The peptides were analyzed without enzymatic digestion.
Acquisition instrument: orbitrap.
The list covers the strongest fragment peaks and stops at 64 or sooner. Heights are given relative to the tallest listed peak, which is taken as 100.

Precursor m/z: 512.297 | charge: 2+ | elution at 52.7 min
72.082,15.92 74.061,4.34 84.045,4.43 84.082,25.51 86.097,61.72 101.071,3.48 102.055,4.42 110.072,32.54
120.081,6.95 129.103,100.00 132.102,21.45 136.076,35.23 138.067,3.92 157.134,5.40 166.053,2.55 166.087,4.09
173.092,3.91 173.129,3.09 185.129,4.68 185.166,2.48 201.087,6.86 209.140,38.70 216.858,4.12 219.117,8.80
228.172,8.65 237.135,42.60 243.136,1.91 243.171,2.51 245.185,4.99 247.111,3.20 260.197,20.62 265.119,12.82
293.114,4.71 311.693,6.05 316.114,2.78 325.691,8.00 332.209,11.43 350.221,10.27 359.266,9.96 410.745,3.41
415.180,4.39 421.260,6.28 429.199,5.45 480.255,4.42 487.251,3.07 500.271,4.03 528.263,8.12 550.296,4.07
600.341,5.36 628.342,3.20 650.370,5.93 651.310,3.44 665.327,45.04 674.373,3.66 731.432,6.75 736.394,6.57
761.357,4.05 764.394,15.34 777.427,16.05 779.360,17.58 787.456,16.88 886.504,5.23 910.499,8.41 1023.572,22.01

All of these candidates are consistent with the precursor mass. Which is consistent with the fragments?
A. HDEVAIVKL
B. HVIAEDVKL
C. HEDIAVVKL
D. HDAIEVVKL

Result: B, HVIAEDVKL.

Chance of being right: 0.99
Fragment annotation: 72.082 imm. V; 84.045 imm. E-H2O; 84.082 imm. K-NH3; 86.097 imm. L/I; 102.055 imm. E; 110.072 imm. H; 132.102 y1; 157.134 int(IA-CO); 173.092 int(AE-CO); 185.129 int(IA); 201.087 int(AE); 209.140 a2; 228.172 int(VK); 237.135 b2; 243.171 y2-NH3; 260.197 y2; 316.114 int(AED); 332.209 b3-H2O; 350.221 b3; 359.266 y3; 415.180 int(AEDV); 421.260 b4; 429.199 int(IAED); 550.296 b5; 665.327 b6; 674.373 y6; 764.394 b7; 787.456 y7